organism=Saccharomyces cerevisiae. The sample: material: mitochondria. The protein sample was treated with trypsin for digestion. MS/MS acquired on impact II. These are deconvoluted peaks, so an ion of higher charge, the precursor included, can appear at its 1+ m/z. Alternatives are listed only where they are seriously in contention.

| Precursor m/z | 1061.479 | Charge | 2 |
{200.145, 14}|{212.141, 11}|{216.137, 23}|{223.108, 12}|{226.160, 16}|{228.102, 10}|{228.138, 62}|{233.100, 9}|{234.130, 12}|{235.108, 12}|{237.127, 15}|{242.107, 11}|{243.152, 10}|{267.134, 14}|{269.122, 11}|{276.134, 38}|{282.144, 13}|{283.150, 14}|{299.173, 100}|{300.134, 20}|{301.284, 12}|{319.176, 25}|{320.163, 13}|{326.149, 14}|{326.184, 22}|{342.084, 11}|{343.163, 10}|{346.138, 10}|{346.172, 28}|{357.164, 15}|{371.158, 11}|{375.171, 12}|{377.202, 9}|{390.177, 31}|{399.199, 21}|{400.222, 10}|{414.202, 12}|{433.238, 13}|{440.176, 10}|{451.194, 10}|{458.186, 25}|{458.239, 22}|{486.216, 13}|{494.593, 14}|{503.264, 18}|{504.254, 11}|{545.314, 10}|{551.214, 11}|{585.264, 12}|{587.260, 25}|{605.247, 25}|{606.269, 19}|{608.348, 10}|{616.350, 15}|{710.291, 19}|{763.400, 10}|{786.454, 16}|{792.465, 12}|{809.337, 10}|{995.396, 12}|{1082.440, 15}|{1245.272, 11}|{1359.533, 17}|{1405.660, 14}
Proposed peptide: NIAFGIFYNSGEVC(cam)C(cam)AGSR (confident, 99%)
Modifications: carbamidomethylation on C14 and carbamidomethylation on C15
Share of listed intensity explained: 31%
From protein: Aldehyde dehydrogenase 5, mitochondrial (ALD5, P40047)
Species: Saccharomyces cerevisiae
Precursor neutral mass: 2120.943 Da
Order not shown by the fragments: N1-I2, F4-G5, Y8-N9, G11-E12, V13-A16, G17-R19
Interpreted peaks:
b(3): 299.173
b(2): 228.138
int AFG: 276.134
y(3): 319.176
b(5): 503.264
y(12): 1359.533
b(6): 616.350
y(10): 1082.440
b(3)-17: 282.144
y(9): 995.396
b(7): 763.400
y(7): 809.337